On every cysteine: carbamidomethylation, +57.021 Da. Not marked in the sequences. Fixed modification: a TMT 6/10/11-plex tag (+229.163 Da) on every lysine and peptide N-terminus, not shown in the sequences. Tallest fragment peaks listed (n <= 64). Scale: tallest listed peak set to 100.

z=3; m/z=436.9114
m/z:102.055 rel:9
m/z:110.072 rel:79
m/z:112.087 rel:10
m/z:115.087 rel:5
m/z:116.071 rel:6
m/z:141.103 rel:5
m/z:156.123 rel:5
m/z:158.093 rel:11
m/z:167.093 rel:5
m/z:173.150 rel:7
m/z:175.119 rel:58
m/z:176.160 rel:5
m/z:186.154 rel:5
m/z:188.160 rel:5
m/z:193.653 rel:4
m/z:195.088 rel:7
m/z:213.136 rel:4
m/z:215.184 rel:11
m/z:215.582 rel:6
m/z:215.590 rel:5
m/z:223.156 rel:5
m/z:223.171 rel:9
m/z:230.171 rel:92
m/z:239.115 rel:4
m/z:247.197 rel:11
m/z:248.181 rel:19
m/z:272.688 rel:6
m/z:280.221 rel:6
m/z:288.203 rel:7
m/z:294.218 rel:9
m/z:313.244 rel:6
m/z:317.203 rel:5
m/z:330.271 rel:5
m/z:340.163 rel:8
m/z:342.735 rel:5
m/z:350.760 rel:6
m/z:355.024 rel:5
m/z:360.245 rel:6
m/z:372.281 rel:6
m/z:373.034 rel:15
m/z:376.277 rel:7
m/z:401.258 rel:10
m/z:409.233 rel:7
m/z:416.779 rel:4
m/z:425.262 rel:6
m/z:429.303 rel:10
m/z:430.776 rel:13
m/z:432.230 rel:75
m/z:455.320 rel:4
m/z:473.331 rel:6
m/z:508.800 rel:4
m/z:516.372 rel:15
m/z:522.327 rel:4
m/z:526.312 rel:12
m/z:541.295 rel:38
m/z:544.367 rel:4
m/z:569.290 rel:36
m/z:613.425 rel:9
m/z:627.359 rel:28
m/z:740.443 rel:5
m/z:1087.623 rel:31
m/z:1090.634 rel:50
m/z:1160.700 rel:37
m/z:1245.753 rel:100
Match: SDHLTTHIR - very high, 99%
Chemical formula: C53[13C]4H94N17[15N]O17; Precursor error: -1.9 ppm; Matched intensity: 47%; Backbone bonds with an ion: 8 of 8; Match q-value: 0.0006; Neutral mass: 1307.712 Da; Order taken from the database: none
Fragment annotation:
m/z:102.055 rel:9 id:?
m/z:110.072 rel:79 id:imm. H
m/z:112.087 rel:10 id:imm. R-NH3
m/z:115.087 rel:5 id:?
m/z:116.071 rel:6 id:?
m/z:141.103 rel:5 id:?
m/z:156.123 rel:5 id:?
m/z:158.093 rel:11 id:y1-NH3
m/z:167.093 rel:5 id:?
m/z:173.150 rel:7 id:?
m/z:175.119 rel:58 id:y1
m/z:176.160 rel:5 id:?
m/z:186.154 rel:5 id:?
m/z:188.160 rel:5 id:?
m/z:193.653 rel:4 id:?
m/z:195.088 rel:7 id:?
m/z:213.136 rel:4 id:y3(2+)
m/z:215.184 rel:11 id:?
m/z:215.582 rel:6 id:?
m/z:215.590 rel:5 id:?
m/z:223.156 rel:5 id:?
m/z:223.171 rel:9 id:?
m/z:230.171 rel:92 id:intact tag
m/z:239.115 rel:4 id:?
m/z:247.197 rel:11 id:?
m/z:248.181 rel:19 id:?
m/z:272.688 rel:6 id:?
m/z:280.221 rel:6 id:?
m/z:288.203 rel:7 id:y2
m/z:294.218 rel:9 id:?
m/z:313.244 rel:6 id:?
m/z:317.203 rel:5 id:b1
m/z:330.271 rel:5 id:?
m/z:340.163 rel:8 id:int TTH
m/z:342.735 rel:5 id:?
m/z:350.760 rel:6 id:?
m/z:355.024 rel:5 id:?
m/z:360.245 rel:6 id:?
m/z:372.281 rel:6 id:?
m/z:373.034 rel:15 id:?
m/z:376.277 rel:7 id:?
m/z:401.258 rel:10 id:?
m/z:409.233 rel:7 id:?
m/z:416.779 rel:4 id:?
m/z:425.262 rel:6 id:y3
m/z:429.303 rel:10 id:?
m/z:430.776 rel:13 id:?
m/z:432.230 rel:75 id:b2
m/z:455.320 rel:4 id:?
m/z:473.331 rel:6 id:?
m/z:508.800 rel:4 id:?
m/z:516.372 rel:15 id:?
m/z:522.327 rel:4 id:?
m/z:526.312 rel:12 id:y4
m/z:541.295 rel:38 id:a3
m/z:544.367 rel:4 id:?
m/z:569.290 rel:36 id:b3
m/z:613.425 rel:9 id:?
m/z:627.359 rel:28 id:y5
m/z:740.443 rel:5 id:y6
m/z:1087.623 rel:31 id:?
m/z:1090.634 rel:50 id:?
m/z:1160.700 rel:37 id:?
m/z:1245.753 rel:100 id:?

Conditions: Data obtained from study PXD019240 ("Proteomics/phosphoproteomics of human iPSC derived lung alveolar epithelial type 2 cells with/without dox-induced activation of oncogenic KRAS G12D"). Origin (species): Homo sapiens. The sample: strain: iPSC line with NKX2-1 GFP and SFTPC tdTomato reporters; material: iPSC-derived alveolar epithelial type 2 cells; genotype: doxycycline-inducible KRAS G12D in AAVS1; extract: whole proteome; tmt mix: doxycycline vs vehicle. Protein cleavage by trypsin. The mass spectrometer was Q Exactive HF-X. These are deconvoluted peaks, so an ion of higher charge, the precursor included, can appear at its 1+ m/z.